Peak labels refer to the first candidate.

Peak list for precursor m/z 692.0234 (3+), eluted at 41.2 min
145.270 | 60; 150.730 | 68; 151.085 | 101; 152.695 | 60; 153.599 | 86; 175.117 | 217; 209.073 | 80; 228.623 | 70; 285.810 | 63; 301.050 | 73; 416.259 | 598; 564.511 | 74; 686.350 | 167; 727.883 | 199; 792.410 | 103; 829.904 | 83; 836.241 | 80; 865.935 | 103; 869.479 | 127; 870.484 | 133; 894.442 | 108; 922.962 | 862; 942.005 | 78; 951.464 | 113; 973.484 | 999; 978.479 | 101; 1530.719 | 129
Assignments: [(175.117, "y1"), (416.259, "y4"), (686.350, "p-NH3+++"), (727.883, "y14++"), (792.410, "y15++"), (829.904, "b16++"), (865.935, "y16++"), (869.479, "y9"), (870.484, "y9 isotope"), (894.442, "y17++"), (922.962, "y18++"), (973.484, "y19++")]
Proposed sequence: KTGGFEQETARPAVADLAGR
Chance of being right: 90%
Monoisotopic mass: 2073.0603 Da | Matched intensity: 75% | Species: Nitrospira moscoviensis

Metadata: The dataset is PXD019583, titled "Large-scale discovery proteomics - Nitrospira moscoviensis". The analysed material came from Nitrospira moscoviensis. For digestion, trypsin was used. The mass spectrometer used for acquisition was Q Exactive.